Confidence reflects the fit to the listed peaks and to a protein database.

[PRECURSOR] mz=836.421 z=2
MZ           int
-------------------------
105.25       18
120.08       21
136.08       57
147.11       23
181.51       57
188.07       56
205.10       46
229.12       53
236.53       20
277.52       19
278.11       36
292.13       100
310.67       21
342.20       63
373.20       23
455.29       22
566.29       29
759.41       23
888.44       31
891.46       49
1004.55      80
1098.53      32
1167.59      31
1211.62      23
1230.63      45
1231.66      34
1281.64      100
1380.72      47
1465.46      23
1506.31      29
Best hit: LDSLHPDLIYNVSW [confident]
Calculated monoisotopic mass: 1670.8304 Da; Share of listed intensity explained: 57%; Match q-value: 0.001; Observed mass: 1670.827 Da; Peptide ends: one end was not made by the enzyme; Residues whose order the peaks leave open: L1-D2, S3-H5, P6-L8
Annotation:
205.10,y1 +W
292.13,y2 +S
229.12,b2 +LD
566.29,b5 +SLH
891.46,b8 +PDL
1004.55,b9 +I
1167.59,b10 +Y
1281.64,b11 +N
1380.72,b12 +V
278.11,YN internal
342.20,DLI internal
136.08,immonium Y

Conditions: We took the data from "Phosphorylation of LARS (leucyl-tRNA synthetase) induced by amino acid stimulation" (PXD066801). The biological source of the sample is Homo sapiens. Experimental condition: strain: HEK293T; material: cells; genotype: overexpression of FLAG-tagged LARS; extract: anti-FLAG affinity purification, in-gel digest of LARS band. Proteolytic enzyme: trypsin. MS/MS acquired on Orbitrap Eclipse.